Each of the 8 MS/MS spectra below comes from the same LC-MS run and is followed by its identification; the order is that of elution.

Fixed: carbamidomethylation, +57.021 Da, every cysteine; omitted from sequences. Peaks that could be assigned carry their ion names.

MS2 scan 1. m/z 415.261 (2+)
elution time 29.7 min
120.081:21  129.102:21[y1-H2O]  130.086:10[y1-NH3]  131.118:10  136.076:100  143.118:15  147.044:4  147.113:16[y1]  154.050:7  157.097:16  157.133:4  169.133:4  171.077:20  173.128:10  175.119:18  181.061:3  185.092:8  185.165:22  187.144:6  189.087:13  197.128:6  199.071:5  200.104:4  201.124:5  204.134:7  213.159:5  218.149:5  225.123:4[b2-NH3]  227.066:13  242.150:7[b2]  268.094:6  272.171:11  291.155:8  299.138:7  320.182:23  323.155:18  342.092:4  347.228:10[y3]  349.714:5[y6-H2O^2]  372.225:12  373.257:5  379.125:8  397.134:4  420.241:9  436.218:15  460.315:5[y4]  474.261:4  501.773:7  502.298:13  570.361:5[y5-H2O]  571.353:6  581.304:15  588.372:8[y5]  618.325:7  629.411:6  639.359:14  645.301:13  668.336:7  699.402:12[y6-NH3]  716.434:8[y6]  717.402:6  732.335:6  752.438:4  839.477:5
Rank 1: LQQISLK (prob. 90%)
Theoretical neutral mass: 828.5069 Da
Share of listed intensity explained: 16%

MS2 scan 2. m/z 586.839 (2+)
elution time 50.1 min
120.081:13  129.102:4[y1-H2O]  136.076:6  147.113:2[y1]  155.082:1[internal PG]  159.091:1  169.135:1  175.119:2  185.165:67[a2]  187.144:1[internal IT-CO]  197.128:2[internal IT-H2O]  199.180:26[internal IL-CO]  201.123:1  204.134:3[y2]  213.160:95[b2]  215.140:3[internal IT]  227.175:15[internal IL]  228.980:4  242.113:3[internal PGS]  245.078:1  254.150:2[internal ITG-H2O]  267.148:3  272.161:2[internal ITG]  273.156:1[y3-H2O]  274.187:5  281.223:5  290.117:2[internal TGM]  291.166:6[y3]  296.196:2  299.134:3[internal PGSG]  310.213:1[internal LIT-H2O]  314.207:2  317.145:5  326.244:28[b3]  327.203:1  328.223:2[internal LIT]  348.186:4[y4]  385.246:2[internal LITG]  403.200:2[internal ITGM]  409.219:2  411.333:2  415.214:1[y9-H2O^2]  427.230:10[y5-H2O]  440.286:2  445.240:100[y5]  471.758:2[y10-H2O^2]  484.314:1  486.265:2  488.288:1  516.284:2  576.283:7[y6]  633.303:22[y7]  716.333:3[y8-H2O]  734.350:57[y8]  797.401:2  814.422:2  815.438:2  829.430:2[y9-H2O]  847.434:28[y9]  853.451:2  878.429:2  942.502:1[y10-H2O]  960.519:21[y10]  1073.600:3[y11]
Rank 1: VILITGMPGSGK (prob. 99%)
Theoretical neutral mass: 1171.6635 Da
Share of listed intensity explained: 88%

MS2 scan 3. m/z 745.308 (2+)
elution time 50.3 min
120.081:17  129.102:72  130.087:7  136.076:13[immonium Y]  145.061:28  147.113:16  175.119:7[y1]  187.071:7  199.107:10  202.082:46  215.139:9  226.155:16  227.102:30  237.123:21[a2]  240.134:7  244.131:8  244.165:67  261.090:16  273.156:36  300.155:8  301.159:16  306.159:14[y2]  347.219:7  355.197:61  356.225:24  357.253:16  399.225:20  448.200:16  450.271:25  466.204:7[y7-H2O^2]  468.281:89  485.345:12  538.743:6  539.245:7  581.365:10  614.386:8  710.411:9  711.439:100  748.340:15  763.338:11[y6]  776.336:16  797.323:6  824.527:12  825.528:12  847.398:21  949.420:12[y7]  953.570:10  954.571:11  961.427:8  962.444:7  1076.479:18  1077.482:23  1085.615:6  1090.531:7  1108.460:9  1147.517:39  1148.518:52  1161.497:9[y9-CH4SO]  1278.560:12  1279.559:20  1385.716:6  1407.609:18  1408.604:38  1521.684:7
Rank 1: TYM(ox)EWNIDDMR (prob. 90%)
Theoretical neutral mass: 1488.6014 Da
Share of listed intensity explained: 7%
Further peaks fit a co-eluting peptide: SGGVFYHVNDAMEIPEKLPK (3+), giving b2 145.061, y1 147.113, b3 202.082, y2 244.165, y4 485.345, y5 614.386, y6 711.439, b7 748.340, y7 824.527, y8 953.570, b10 1076.479, b11 1147.517, b12 1278.560, b13 1407.609

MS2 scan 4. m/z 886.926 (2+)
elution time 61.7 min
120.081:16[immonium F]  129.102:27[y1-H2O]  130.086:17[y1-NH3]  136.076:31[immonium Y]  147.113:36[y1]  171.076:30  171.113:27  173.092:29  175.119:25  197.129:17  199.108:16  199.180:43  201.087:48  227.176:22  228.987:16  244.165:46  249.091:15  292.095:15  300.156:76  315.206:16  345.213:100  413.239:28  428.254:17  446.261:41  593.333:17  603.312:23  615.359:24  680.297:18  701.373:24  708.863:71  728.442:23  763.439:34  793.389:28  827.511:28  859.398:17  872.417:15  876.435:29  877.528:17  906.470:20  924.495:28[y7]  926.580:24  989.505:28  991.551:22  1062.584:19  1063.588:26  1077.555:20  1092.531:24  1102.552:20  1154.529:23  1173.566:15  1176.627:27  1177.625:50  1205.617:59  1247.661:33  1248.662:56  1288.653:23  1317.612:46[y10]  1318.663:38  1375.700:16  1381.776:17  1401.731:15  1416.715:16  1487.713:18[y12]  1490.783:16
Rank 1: DGLGLYDDYRPVFDK (prob. 90%)
Theoretical neutral mass: 1771.8417 Da
Share of listed intensity explained: 12%

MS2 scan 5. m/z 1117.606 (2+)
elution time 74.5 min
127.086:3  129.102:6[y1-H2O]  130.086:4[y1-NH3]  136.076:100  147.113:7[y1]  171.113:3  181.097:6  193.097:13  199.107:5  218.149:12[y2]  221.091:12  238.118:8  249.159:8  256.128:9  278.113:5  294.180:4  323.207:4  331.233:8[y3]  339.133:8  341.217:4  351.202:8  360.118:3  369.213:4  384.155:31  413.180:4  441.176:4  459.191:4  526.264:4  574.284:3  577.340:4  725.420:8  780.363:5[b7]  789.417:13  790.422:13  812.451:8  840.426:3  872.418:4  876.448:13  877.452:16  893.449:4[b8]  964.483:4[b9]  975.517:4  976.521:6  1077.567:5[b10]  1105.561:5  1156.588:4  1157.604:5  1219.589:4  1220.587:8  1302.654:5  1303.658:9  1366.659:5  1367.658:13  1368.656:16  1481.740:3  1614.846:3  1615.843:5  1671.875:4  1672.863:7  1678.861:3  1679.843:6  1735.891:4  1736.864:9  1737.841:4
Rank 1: AINTDHQIAIVEELQDIIAK (prob. 90%)
Theoretical neutral mass: 2233.1954 Da
Share of listed intensity explained: 10%

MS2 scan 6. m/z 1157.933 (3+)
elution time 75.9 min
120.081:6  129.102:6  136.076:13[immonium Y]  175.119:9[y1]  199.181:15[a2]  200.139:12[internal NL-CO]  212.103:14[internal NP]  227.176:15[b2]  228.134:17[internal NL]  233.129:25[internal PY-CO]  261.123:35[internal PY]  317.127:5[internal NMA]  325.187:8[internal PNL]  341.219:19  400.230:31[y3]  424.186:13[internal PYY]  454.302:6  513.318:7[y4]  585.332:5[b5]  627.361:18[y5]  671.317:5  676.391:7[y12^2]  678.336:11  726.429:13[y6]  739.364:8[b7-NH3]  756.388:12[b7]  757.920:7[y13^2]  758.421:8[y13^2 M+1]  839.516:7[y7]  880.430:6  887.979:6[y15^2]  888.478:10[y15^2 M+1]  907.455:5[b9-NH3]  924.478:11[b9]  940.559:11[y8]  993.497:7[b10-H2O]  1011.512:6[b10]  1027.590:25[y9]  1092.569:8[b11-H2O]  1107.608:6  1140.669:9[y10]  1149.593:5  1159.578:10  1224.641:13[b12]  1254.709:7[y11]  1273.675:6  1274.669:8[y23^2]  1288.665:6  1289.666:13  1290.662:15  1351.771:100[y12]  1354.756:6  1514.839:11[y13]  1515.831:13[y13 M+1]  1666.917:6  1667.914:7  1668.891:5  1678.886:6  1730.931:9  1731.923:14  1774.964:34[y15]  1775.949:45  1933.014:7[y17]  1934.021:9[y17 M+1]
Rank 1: ILTEQGNPASVNMAIGTPYYPNLSTLVNLPQR (prob. 99%)
Theoretical neutral mass: 3470.7868 Da
Share of listed intensity explained: 74%

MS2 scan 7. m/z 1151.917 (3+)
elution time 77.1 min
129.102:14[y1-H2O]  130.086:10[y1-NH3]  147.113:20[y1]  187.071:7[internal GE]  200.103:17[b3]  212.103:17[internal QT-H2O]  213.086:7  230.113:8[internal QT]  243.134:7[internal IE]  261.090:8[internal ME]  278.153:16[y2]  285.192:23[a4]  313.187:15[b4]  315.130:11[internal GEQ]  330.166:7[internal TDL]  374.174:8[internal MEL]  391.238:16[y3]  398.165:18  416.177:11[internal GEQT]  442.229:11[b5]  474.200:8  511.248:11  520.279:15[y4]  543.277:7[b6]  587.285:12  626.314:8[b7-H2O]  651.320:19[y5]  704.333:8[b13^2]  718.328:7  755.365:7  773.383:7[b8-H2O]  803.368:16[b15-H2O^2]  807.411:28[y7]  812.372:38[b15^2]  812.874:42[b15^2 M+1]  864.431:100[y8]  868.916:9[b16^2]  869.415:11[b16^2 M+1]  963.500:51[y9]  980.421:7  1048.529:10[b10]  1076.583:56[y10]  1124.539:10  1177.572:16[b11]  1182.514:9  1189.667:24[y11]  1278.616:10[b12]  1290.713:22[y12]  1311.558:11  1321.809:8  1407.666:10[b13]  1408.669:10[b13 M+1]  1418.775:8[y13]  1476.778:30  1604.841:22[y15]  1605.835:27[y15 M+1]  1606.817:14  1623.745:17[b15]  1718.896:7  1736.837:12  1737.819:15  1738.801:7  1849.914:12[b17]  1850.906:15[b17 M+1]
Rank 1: AGAIETTFKEETETDLIGEQTILVGGVMELMK (prob. 99%)
Theoretical neutral mass: 3452.7306 Da
Share of listed intensity explained: 81%

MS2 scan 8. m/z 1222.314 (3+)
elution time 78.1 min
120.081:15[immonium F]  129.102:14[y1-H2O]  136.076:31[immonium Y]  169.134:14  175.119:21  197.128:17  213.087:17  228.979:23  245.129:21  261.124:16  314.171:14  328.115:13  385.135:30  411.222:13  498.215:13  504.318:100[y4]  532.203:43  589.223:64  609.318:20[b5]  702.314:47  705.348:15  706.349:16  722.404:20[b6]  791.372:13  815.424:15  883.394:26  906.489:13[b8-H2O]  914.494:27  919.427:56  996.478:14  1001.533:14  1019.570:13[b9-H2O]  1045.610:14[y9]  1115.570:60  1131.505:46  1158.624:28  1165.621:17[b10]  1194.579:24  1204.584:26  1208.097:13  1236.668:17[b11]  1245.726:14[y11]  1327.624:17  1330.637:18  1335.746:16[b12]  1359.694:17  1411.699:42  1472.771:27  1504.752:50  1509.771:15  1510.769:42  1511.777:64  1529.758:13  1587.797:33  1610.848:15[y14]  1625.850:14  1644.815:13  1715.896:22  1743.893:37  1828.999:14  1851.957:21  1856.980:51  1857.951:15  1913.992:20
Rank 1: LNHMIITTLQAVSGAGYNGLSFMSITNNVIPFIK (prob. 90%)
Theoretical neutral mass: 3663.9157 Da
Share of listed intensity explained: 20%

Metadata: The sample: organism: Metallosphaera javensis; material: whole cells; treatment: none (host monoculture). Enzymatic digestion was performed using trypsin. How were the spectra acquired? On Orbitrap Exploris 480, using HCD.